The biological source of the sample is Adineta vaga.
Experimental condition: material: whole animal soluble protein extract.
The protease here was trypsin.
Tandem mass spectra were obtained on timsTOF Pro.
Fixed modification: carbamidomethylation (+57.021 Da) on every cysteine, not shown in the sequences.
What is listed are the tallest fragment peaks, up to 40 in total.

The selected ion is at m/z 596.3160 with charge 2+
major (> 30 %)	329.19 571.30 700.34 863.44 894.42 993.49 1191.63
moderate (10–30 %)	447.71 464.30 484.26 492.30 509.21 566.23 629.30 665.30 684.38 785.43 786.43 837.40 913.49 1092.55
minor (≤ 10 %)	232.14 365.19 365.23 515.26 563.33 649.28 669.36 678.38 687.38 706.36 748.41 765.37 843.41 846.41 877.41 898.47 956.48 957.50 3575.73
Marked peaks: 232.14: y2+, 329.19: y3+, 515.26: y5+, 629.30: y6+, 700.34: y7+, 837.40: y8+, 894.42: y9+, 447.71: y9++, 993.49: y10+, 1092.55: y11+, 492.30: b5+, 563.33: b6+, 748.41: b8+, 863.44: b9+, 846.41: b9-NH3+, 464.30: a5+, 1191.63: p+
Ranking:
1. VVVGHANADPGR (0.99)
Calculated monoisotopic mass: 1190.6156 Da | Matched intensity: 67% | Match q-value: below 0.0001 | Precursor neutral mass: 1190.617 Da | Residues the ladder does not order: G11-R12